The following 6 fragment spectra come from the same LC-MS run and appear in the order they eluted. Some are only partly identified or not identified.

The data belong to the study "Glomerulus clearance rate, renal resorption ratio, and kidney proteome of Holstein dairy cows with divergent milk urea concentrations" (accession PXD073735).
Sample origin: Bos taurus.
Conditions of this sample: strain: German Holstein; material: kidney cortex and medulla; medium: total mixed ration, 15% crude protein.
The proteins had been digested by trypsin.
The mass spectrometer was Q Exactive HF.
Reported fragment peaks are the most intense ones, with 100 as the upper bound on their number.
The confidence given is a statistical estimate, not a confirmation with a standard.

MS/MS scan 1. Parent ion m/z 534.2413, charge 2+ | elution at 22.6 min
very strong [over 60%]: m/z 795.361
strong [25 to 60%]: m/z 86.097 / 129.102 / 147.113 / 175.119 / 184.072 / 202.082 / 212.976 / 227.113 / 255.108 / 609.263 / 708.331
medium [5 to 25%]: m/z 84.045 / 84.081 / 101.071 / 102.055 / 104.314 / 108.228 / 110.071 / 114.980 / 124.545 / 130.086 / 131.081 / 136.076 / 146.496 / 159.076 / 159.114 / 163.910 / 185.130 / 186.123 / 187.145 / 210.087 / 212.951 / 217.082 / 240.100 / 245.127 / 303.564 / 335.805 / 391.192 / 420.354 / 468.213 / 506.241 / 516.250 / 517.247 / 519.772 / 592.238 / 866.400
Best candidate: GGSASVW[+31.9898]SER (confidence 0.90)
Intensity explained: 49%
From protein: Aldehyde dehydrogenase family 16 member A1 (ALDH16A1, A6QR56)
Interpreted peaks: 795.361: y6; 609.263: y4; 202.082: b3; 708.331: y5; 175.119: y1; 255.108: b4-H2O; 184.072: b3-H2O; 131.081: int. SA-CO; 159.076: int. SA; 468.213: y8-H2O++; 391.192: y3; 84.045: E-H2O immonium; 592.238: y4-NH3; 866.400: y7; 217.082: int. SE; 102.055: E immonium

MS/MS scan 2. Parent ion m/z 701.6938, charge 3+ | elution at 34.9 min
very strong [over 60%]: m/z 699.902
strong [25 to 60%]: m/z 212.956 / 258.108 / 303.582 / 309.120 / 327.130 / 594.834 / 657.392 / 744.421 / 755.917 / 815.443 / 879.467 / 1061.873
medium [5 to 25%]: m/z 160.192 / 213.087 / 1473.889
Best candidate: ESQETEPLKTSQSPSVNIK picked at isotope +1 (confidence 0.90)
Intensity explained: 58%
From protein: Monocarboxylate transporter 2 (SLC16A7, Q2EF45)
Interpreted peaks: 699.902: y13++; 879.467: y16++; 744.421: y7; 657.392: y6; 755.917: y14-NH3++; 327.130: b3-H2O; 258.108: int. QE; 594.834: y11++

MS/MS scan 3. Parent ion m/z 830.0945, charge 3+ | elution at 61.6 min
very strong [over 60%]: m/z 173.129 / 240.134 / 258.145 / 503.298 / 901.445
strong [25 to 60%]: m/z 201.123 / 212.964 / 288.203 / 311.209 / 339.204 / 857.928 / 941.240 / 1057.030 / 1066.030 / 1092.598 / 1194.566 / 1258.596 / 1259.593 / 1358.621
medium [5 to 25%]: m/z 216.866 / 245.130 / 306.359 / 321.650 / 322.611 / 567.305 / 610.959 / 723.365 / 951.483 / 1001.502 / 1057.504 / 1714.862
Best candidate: GVTVQTVSPFLVETNM[+15.9949]TYPMKK picked at isotope +2 (confidence 0.80) or GVTVQ[+0.9840]TVSPFLVETNM[+15.9949]TYPMKK picked at isotope +1 (confidence 0.05)
Deamidation and a 13C precursor both add about 1 Da.
Interpreted peaks (top candidate): 240.134: b3-H2O; 503.298: y4; 173.129: int. VT-CO; 258.145: b3; 901.445: y15++; 857.928: y14++; 201.123: int. VT; 1259.593: y10 isotope; 1057.030: y18-NH3++; 1258.596: y10; 339.204: b4-H2O; 1714.862: y14; 1001.502: y17++; 245.130: int. PF

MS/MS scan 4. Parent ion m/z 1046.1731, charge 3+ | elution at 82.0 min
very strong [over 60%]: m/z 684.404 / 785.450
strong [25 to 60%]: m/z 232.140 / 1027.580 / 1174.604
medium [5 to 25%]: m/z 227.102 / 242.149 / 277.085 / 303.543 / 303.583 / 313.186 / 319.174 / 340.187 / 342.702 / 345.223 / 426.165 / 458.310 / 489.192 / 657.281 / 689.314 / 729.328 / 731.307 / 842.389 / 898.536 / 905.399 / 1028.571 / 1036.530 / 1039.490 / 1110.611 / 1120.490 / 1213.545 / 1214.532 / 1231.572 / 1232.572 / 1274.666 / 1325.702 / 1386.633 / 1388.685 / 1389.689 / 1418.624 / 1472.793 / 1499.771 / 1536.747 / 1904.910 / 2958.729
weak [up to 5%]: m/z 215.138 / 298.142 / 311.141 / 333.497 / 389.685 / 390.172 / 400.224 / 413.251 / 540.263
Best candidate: ALQSTGMGNSGNLGFYFDVM[+15.9949]EITPEIIGR picked at isotope +3 (confidence 0.90)
Intensity explained: 74%
From protein: Xylulose kinase (XYLB, Q3SYZ6)
Interpreted peaks: 684.404: y6; 785.450: y7; 1027.580: y9; 232.140: y2; 1174.604: y10; 898.536: y8; 345.223: y3; 277.085: int. M[+15.9949]E; 1110.611: y10-CH4SO; 1389.689: y12 isotope; 458.310: y4; 313.186: b3; 1388.685: y12; 1232.572: b13 isotope; 426.165: int. YFD; 227.102: int. PE; 1231.572: b13; 1213.545: b13-H2O; 729.328: b8-NH3; 1418.624: b15-NH3; 342.702: y6++; 1214.532: b13-NH3; 842.389: b9-H2O; 1039.490: precursor-NH3+++; 242.149: int. LQ; 340.187: int. PEI; 400.224: b4; 311.141: int. FY; 215.138: int. IT

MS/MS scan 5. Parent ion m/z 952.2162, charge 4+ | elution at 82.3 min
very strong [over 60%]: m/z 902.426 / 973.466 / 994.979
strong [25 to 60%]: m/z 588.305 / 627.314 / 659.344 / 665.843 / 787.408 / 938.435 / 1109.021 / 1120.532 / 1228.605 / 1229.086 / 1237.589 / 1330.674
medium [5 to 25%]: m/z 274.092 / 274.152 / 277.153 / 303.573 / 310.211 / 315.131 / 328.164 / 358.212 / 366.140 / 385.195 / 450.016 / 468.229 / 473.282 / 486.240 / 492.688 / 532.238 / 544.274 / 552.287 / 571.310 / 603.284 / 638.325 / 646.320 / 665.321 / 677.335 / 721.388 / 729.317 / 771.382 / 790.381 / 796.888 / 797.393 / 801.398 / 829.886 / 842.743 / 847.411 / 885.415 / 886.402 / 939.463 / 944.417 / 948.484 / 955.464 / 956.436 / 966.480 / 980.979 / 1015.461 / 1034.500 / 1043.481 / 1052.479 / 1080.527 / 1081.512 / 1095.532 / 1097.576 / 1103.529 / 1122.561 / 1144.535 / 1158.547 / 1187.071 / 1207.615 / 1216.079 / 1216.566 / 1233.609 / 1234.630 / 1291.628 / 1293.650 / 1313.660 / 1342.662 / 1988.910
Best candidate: AFITHGGSN[+0.9840]GVYEAIYHGIPMVGTPLFADQADNIAR picked at isotope +2 (confidence 0.90)
Intensity explained: 71%
Interpreted peaks: 994.979: b19++; 902.426: y8; 973.466: y9; 1120.532: y10; 1229.086: b24-NH3++; 1228.605: b24-H2O++; 787.408: y7; 665.843: y12++; 938.435: b18++; 659.344: y6; 1330.674: y12; 1237.589: b24++; 627.314: b6; 1109.021: b21++; 588.305: y5; 1187.071: b23++; 473.282: y4; 1158.547: b22++; 886.402: b9; 1291.628: y24-NH3++; 1233.609: y11; 1988.910: b19; 1342.662: b26++; 1034.500: b20-H2O++; 544.274: int. PLFAD; 956.436: y9-NH3; 1103.529: y10-NH3; 771.382: b8; 358.212: int. PLF; 385.195: y7-H2O++; 1313.660: y12-NH3; 486.240: int. PMVGT; 955.464: y9-H2O; 885.415: y8-NH3; 603.284: b12++; 552.287: b5-H2O; 277.153: int. IY; 315.131: int. ADQ

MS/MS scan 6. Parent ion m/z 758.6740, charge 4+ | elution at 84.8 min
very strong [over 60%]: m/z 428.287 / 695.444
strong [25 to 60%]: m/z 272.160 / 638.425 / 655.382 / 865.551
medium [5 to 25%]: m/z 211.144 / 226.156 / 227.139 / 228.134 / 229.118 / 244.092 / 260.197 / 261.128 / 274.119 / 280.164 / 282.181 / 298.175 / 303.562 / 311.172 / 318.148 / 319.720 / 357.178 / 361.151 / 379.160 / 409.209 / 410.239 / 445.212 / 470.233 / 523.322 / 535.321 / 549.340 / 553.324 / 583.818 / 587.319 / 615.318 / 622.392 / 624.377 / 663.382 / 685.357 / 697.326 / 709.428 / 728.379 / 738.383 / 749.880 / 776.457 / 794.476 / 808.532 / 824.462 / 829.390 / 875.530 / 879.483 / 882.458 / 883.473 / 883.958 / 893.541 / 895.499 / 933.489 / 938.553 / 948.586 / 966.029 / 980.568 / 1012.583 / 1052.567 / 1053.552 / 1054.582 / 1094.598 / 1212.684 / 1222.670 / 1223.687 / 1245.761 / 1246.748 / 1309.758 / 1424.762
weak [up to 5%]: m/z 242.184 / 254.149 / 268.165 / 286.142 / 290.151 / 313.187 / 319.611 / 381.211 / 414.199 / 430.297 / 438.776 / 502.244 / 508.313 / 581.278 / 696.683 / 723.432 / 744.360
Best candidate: GLTPLAQIVSWAQAGVEPSIM[+15.9949]GIGPIPAIK picked at isotope +1 (confidence 0.90)
Intensity explained: 67%
From protein: Acetyl-CoA acetyltransferase 2 (ACAT2, Q17QI3)
Interpreted peaks: 428.287: y4; 695.444: y7; 655.382: y13++; 865.551: y9; 638.425: y6; 272.160: b3; 1309.758: y13; 282.181: int. PLA; 1012.583: y10; 622.392: int. PLAQIV; 523.322: int. PLAQI; 445.212: int. PSIM[+15.9949]; 410.239: int. PLAQ; 211.144: int. PL; 274.119: int. SW; 228.134: int. AGV; 808.532: y8; 615.318: int. PSIM[+15.9949]GI; 260.197: y2; 1245.761: y13-CH4SO; 794.476: b8; 948.586: y10-CH4SO; 776.457: b8-H2O; 280.164: int. PSI-H2O; 318.148: int. IM[+15.9949]G; 261.128: int. IM[+15.9949]; 663.382: b7-H2O; 298.175: int. PSI; 229.118: int. VE; 893.541: b9; 875.530: b9-H2O; 824.462: y17-H2O++; 535.321: b6-H2O; 1212.684: y12; 357.178: int. AGVE; 980.568: b10; 553.324: b6; 319.720: y6++; 313.187: int. LAQ; 286.142: int. GVE; 254.149: b3-H2O; 242.184: y2-H2O; 268.165: int. IGP